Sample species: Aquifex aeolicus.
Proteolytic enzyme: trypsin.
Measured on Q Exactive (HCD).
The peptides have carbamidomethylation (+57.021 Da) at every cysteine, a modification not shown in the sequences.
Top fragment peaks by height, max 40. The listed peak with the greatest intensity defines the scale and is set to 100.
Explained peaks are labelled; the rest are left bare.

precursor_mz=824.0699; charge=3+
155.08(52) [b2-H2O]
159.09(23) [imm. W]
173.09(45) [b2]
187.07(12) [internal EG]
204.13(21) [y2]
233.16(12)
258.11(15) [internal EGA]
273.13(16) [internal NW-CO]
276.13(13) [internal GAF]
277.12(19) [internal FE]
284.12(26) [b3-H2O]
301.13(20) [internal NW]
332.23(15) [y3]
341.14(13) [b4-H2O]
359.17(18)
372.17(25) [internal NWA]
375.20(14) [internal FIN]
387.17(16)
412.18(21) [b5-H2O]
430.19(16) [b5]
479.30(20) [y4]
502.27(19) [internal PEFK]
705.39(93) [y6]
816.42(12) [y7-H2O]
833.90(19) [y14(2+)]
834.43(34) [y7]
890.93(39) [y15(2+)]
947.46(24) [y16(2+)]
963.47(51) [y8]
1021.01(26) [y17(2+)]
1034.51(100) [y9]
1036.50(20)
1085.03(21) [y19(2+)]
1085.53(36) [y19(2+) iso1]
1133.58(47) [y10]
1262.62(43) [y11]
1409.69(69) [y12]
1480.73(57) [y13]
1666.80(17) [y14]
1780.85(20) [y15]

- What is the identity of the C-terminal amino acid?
  The residue is lysine (K).

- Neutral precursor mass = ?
  With 1.00728 as the proton mass, (m/z − 1.00728) × 3 = 2469.188 Da.

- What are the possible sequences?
  ATEGAFINWAFEVAEEPEFKGK, 0.99

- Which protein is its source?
  Isocitrate dehydrogenase [NADP] (icd, O67480), residues 245 to 266.

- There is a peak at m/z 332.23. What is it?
  m/z 332.23 corresponds to y3, i.e. the last 3 residues (KGK), charge 1+.

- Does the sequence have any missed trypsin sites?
  No cut occurred after K20, so the count is 1.